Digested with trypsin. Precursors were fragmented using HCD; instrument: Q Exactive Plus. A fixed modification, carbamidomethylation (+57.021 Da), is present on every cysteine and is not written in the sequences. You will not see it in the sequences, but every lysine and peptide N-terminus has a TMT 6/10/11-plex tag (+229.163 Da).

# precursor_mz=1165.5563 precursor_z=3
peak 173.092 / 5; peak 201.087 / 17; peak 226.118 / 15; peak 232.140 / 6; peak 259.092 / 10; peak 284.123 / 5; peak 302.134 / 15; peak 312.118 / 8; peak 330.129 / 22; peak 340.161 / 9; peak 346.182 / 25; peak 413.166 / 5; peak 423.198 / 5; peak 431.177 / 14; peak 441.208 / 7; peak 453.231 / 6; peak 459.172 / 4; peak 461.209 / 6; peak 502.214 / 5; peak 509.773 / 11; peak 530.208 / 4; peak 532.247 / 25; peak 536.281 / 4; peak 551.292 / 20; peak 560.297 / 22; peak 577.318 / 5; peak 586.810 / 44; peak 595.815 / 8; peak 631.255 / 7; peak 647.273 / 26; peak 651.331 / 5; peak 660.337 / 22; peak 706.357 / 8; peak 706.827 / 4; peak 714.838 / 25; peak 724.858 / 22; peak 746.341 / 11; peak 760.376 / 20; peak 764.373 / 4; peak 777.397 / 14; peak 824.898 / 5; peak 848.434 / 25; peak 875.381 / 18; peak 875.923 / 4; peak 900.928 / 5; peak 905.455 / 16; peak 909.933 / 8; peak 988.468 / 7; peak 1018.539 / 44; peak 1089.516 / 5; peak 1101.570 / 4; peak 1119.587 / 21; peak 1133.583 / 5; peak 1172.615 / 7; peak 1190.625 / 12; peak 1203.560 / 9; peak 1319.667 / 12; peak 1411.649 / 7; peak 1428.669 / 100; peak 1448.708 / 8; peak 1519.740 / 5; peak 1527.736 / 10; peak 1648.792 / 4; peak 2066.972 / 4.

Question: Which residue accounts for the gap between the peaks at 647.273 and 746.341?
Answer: That is a gap of 99.068, so it matches valine (V) (residue mass 99.068).

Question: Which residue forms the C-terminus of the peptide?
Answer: Arginine, R.

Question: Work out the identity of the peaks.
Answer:
| m/z | ion |
|---|---|
| 173.092 | internal-TA |
| 201.087 | internal-EA |
| 226.118 | internal-PQ |
| 232.140 | y2 |
| 259.092 | internal-EE |
| 284.123 | internal-TAE-H2O |
| 302.134 | internal-TAE |
| 312.118 | internal-AEE-H2O |
| 330.129 | internal-AEE |
| 340.161 | internal-PQN |
| 346.182 | y3 |
| 431.177 | internal-TAEE |
| 441.208 | internal-PQNT |
| 459.172 | internal-EEAE |
| 461.209 | y4 |
| 532.247 | y5 |
| 577.318 | b3 |
| 647.273 | y6 |
| 706.357 | b4 |
| 714.838 | y13^2 |
| 746.341 | y7 |
| 764.373 | y14^2 |
| 777.397 | b5 |
| 848.434 | b6 |
| 875.381 | y8 |
| 905.455 | b7 |
| 988.468 | y9 |
| 1018.539 | b8 |
| 1089.516 | y10 |
| 1101.570 | b9-H2O |
| 1119.587 | b9 |
| 1172.615 | b10-H2O |
| 1190.625 | b10 |
| 1203.560 | y11 |
| 1319.667 | b11 |
| 1411.649 | y13-NH3 |
| 1428.669 | y13 |
| 1448.708 | b12 |
| 1519.740 | b13 |
| 1527.736 | y14 |
| 1648.792 | b14 |
| 2066.972 | b18 |

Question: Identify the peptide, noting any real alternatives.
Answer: EAFEAAGLTAEEAETSMVPQNTIEVDADNGR (99%)

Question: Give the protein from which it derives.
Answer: Probable transcriptional regulatory protein DQK91_09010 (DQK91_09010, A0A6P1ZJ55), residues 185 to 215.

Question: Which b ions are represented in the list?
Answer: b3, b4, b5, b6, b7, b8, b9, b10, b11, b12, b13, b14 and b18.